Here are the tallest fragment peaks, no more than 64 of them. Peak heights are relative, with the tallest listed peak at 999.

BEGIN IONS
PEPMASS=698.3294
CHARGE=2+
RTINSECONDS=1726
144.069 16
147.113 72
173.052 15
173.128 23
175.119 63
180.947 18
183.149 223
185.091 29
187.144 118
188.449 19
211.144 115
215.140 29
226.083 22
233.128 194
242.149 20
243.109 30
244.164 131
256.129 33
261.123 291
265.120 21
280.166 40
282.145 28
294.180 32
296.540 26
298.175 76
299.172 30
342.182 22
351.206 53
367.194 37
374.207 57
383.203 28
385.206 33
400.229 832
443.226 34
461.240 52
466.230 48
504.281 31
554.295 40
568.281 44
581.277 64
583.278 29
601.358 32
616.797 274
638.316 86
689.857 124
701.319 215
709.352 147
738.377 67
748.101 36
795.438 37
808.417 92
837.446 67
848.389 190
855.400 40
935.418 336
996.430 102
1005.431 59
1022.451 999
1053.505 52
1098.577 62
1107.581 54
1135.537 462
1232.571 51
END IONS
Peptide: YPISSFGEDPQR
ID confidence: 99%
Runners-up: none in contention
Molecular formula: C62H90N16O21 | Bonds covered: 8 of 11
Fragment ions:
175.119	y1
400.229	y3
701.319	y6
848.389	y7
935.418	y8
1022.451	y9
1135.537	y10
616.797	y11(2+)
261.123	b2
374.207	b3
461.240	b4
996.430	b9
383.203	y3-17
1005.431	y9-17
443.226	b4-18
233.128	a2
183.149	int PI-28
211.144	int PI
280.166	int PIS-18
298.175	int PIS
385.206	int PISS

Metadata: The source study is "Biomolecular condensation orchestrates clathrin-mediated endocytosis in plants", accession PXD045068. The sample is from Arabidopsis thaliana. The study asks how the disordered TPLATE complex subunits AtEH1 and AtEH2 drive biomolecular condensation during clathrin-mediated endocytosis in plants. Proximity labelling with AtEH1 fused to TurboID in Arabidopsis cell suspension cultures identified proximal proteins, compared against a large set of TurboID experiments with unrelated baits. Recorded for this sample: strain: PSB-D; material: cell suspension culture. Proteolytic enzyme: trypsin. Acquired on Q Exactive.